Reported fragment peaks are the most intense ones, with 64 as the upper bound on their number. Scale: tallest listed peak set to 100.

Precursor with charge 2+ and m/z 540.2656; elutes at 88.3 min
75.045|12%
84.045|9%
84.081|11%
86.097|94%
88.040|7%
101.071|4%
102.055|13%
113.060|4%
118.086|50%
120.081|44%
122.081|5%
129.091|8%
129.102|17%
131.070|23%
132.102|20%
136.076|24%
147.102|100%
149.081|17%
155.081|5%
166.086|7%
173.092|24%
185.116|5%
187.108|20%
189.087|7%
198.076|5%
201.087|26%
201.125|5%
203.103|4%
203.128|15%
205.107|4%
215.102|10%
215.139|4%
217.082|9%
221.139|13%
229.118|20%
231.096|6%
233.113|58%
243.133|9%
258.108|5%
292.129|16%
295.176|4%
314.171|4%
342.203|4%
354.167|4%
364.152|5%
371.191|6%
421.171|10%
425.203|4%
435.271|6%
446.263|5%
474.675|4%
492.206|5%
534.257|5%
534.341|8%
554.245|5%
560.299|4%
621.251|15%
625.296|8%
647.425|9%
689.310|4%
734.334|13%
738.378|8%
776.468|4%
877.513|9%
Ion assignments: 118.086 y1 +V, 233.113 y2 +D, 201.087 b2 +AE, 364.152 b3 +Y, 492.206 b4 +Q, 621.251 b5 +E, 734.334 b6 +L, 215.102 y2-H2O, 173.092 a2, 342.203 int LLD, 371.191 int QEL, 421.171 int EYQ, 534.257 int YQEL, 84.045 imm(E-H2O), 86.097 imm(L/I), 88.040 imm(D), 101.071 imm(Q), 102.055 imm(E), 136.076 imm(Y)
Likeliest peptide: AEYQELLDV
Estimated confidence: 99%
Theoretical neutral mass: 1078.5183 Da
Precursor mass error: -1.5 ppm
Intensity explained: 43%
Bonds covered: 7 of 8
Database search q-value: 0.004
Species: Homo sapiens
Observed mass: 1078.517 Da
Stretches of unproven order: A1-E2

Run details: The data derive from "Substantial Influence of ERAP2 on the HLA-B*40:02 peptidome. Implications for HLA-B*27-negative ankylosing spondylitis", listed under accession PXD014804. Sample: Homo sapiens. A protease was not used on the sample before the peptides were measured. Fragmentation: HCD; instrument: Q Exactive.